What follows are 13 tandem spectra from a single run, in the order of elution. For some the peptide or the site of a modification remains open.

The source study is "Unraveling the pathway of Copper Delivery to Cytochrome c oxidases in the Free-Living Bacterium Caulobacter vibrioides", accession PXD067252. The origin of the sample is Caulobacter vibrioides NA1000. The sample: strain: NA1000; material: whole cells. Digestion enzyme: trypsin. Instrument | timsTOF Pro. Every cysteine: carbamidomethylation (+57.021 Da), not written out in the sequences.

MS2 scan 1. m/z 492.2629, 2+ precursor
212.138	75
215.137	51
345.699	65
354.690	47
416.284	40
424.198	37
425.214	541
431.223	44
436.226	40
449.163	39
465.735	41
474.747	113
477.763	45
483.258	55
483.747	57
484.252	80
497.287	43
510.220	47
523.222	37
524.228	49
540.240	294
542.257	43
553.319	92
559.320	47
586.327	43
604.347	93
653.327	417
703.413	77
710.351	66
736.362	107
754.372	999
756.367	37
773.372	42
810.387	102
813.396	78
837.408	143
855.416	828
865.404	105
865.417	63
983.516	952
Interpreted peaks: y6+ 754.372; precursor+ 983.516; y7+ 855.416; y3+ 425.214; y5+ 653.327; y4+ 540.240; y7-H2O+ 837.408; y6-H2O+ 736.362; b2-H2O+ 212.138; precursor-NH3++ 483.747; precursor-H2O++ 483.258; int. TL 215.137; y4-NH3+ 523.222
Hits:
* KTTLDSYR [confident]
Precursor mass error: +2.9 ppm
Cleavages seen: 5 of 7
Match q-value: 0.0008

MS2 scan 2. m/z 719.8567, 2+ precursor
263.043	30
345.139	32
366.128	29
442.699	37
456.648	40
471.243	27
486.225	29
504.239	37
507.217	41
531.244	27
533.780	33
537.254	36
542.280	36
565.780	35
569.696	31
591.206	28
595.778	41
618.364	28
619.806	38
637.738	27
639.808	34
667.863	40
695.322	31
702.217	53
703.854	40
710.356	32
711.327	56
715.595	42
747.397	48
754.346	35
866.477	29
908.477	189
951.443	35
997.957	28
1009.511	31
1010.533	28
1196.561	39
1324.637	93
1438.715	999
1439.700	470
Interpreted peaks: precursor+ 1438.715; y9+ 908.477; b10+ 1009.511; b5+ 531.244
Hits:
* KADDTPPNLGDAPK [tentative]

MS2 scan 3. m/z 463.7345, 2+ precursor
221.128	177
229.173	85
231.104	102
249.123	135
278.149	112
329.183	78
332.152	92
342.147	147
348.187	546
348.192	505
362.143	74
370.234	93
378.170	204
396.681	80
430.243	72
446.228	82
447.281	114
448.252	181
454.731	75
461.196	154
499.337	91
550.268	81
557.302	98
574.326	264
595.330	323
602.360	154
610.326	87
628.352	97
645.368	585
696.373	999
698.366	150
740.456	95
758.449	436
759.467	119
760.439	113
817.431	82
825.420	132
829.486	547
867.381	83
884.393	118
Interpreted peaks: y6+ 696.373; int. TFV 348.192; y5+ 595.330; y4+ 448.252; b4-H2O+ 461.196; y7+ 825.420; y2+ 278.149; b3+ 332.152; precursor-H2O++ 454.731
Hits:
* TETFVAMK [confident]
Precursor mass error: -3.7 ppm
Cleavages seen: 5 of 7
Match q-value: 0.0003

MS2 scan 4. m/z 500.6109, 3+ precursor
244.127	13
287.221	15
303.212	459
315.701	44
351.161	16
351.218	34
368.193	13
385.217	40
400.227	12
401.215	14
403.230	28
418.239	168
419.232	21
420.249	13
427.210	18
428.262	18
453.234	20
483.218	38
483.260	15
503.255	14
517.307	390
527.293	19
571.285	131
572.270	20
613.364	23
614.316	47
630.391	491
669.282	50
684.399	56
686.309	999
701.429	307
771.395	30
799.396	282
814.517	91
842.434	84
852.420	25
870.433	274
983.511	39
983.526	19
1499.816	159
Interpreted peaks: b6+ 686.309; y5+ 630.391; y2+ 303.212; y4+ 517.307; y6+ 701.429; b7+ 799.396; b8+ 870.433; y3+ 418.239; precursor+ 1499.816; b5+ 571.285; y7+ 814.517; a8+ 842.434; y6-NH3+ 684.399; b6-NH3+ 669.282; y5++ 315.701; b3+ 385.217; b9+ 983.511; b4-NH3+ 483.218; y6++ 351.218; a7+ 771.395; b8-H2O+ 852.420; y5-NH3+ 613.364; b8-NH3++ 427.210; b9-H2O++ 483.260; y3-NH3+ 401.215; int. DK 244.127; b3-NH3+ 368.193; y3-H2O+ 400.227
Hits:
* RLDDADLAIVDKR [confident]
Precursor mass error: +0.3 ppm
Cleavages seen: 8 of 12
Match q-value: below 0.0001

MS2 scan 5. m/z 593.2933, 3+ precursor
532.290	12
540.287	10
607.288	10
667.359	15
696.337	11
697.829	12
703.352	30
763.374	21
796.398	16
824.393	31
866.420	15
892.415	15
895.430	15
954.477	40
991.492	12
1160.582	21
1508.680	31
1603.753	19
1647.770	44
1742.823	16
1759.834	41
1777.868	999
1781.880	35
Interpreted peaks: precursor+ 1777.868; y7+ 954.477; y11+ 1508.680; b6+ 824.393; y5-NH3+ 703.352; b12+ 1603.753; a6+ 796.398; y6-NH3+ 866.420; b7+ 895.430; b4+ 532.290; y4-NH3+ 540.287
Hits:
* IRDFYEAYYRPER [fairly confident]
Precursor mass error: -0.2 ppm
Cleavages seen: 5 of 12
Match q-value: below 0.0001

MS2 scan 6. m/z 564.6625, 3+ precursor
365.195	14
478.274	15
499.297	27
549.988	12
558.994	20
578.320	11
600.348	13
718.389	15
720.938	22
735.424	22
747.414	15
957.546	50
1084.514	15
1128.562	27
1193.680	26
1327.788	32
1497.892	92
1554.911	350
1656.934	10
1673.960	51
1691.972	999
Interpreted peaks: precursor+ 1691.972; y15+ 1554.911; y14+ 1497.892; y9+ 957.546; y12+ 1327.788; y5+ 499.297; b11+ 1193.680; y13++ 720.938; b7+ 735.424; precursor-NH3+++ 558.994; y7+ 747.414; b5+ 478.274; b7-NH3+ 718.389; b4+ 365.195; y6+ 600.348
Hits:
* HGGLLTRPIFTPAVGR [confident]
Precursor mass error: +1.5 ppm
Cleavages seen: 9 of 15
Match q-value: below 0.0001

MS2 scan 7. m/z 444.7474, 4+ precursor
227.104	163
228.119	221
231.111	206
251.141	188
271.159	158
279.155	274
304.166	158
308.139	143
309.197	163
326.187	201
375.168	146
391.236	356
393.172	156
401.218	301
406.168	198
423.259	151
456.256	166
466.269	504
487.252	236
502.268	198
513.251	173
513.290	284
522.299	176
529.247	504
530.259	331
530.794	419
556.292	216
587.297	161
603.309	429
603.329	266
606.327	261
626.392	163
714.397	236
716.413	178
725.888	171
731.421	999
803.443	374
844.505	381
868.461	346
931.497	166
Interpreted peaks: y6+ 731.421; y8++ 466.269; b5+ 603.309; y9++ 530.794; y7+ 844.505; y3+ 391.236; int. PEFI 487.252; y6-NH3+ 714.397; int. KPEF 502.268; b3-H2O+ 309.197
Hits:
* TKPEFIESLSRPPFK [fairly confident]
Precursor mass error: -0.7 ppm
Cleavages seen: 6 of 14
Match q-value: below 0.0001

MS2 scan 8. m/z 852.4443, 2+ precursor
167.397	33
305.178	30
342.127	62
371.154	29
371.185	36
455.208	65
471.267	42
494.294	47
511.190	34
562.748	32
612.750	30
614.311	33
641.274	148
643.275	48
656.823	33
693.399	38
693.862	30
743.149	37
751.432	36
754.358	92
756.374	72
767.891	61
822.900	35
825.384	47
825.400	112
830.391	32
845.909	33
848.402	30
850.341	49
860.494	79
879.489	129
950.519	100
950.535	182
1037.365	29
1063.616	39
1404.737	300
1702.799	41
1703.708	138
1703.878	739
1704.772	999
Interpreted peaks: precursor+ 1703.878; y14+ 1404.737; y10+ 950.535; b6+ 641.274; y9+ 879.489; b8+ 825.400; b7+ 754.358; int. EPD 342.127; y11+ 1063.616; y7+ 751.432; y3+ 305.178; y14-H2O++ 693.862
Hits:
* IGEPDEIAGAAVYLASK [fairly confident]
Precursor mass error: -2.2 ppm
Cleavages seen: 6 of 16
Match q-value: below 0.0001

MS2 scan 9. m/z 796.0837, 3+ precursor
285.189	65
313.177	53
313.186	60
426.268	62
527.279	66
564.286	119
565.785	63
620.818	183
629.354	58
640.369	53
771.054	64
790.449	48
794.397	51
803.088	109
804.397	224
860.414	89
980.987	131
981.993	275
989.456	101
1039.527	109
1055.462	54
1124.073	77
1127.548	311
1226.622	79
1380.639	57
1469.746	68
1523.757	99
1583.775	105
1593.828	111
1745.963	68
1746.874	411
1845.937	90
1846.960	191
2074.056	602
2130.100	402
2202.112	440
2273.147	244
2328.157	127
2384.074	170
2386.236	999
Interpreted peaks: precursor+ 2386.236; y19+ 2074.056; y21+ 2202.112; y16+ 1746.874; y22+ 2273.147; y18++ 980.987; y17+ 1845.937; a4+ 285.189; b11++ 565.785; b5+ 426.268; b4+ 313.186; b7+ 640.369
Hits:
* IAGALDVSSCRPGLDSLTGLVER [fairly confident]
Precursor mass error: -1.2 ppm
Cleavages seen: 7 of 22
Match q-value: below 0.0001

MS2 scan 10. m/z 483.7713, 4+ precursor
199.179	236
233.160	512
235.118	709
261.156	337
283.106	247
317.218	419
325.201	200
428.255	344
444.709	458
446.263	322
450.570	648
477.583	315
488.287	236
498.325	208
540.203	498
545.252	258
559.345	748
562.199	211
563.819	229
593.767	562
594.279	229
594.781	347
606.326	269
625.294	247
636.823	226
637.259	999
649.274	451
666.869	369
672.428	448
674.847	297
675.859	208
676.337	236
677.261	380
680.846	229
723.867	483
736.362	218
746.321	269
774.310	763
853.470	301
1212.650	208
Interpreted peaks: int. PHDTAD 637.259; y5+ 559.345; y6+ 672.428; y3+ 317.218; y4-H2O+ 428.255; y4+ 446.263; y12++ 674.847; a2+ 199.179
Hits:
* LLFLPHDTADHIIEGLK [fairly confident]
Precursor mass error: +2.3 ppm
Cleavages seen: 5 of 16
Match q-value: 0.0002

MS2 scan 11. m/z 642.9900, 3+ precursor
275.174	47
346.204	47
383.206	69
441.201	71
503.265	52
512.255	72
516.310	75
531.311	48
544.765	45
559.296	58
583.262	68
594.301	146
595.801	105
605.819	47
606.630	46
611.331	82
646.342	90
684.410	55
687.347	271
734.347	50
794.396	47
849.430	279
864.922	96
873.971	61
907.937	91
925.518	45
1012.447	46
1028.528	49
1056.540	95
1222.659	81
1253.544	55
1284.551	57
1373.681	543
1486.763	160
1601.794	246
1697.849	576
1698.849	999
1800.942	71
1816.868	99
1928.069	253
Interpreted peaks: y14+ 1698.849; y11+ 1373.681; y11++ 687.347; y13+ 1601.794; y12+ 1486.763; y10++ 594.301; b4+ 441.201; y4+ 503.265; y9++ 544.765
Hits:
* IDPDIWVVEIEDRDGR [fairly confident]
Precursor mass error: -0.1 ppm
Cleavages seen: 7 of 15
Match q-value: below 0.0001

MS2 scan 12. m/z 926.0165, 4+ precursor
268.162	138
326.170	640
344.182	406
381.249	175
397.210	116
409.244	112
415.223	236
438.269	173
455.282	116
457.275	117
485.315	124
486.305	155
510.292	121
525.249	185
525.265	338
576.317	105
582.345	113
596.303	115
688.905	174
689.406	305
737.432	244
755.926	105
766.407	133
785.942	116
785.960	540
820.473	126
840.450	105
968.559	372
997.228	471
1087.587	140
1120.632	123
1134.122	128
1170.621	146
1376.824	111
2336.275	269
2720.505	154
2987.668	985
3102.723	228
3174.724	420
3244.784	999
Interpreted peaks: y33+ 3244.784; y30+ 2987.668; b3-H2O+ 326.170; y15++ 785.960; b3+ 344.182; y9+ 968.559; y23+ 2336.275; y14++ 737.432; int. TELA 415.223; y31+ 3102.723; y13++ 688.905; y27+ 2720.505; y16-H2O++ 820.473; y4+ 485.315; b5-H2O+ 510.292; b4+ 457.275; int. PPLT 409.244; y13+ 1376.824; b26+++ 840.450
Hits:
* LTELAADPAVAVTLAHSSKPASPPPPLTPAIMAPIQK [fairly confident]
Precursor mass error: +2.6 ppm
Cleavages seen: 12 of 36
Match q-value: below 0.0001

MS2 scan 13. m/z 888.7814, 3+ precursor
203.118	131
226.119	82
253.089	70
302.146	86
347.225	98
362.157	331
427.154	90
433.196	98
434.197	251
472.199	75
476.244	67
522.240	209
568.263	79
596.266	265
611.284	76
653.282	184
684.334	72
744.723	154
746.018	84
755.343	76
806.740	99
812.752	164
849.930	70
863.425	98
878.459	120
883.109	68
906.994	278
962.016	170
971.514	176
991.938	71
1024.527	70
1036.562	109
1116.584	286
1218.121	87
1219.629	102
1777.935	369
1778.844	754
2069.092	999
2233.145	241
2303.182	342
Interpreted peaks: y20+ 2069.092; y22+ 2303.182; b3+ 362.157; y21++ 1116.584; y17++ 906.994; b5+ 596.266; b6+ 653.282; y18-H2O++ 962.016; a2+ 203.118; y3+ 347.225; b4+ 433.196; a5+ 568.263; precursor-NH3+++ 883.109
Hits:
* MVMAYGAQGDLAVLDLDRSPVDLSK [fairly confident]
Precursor mass error: -2.8 ppm
Cleavages seen: 6 of 24
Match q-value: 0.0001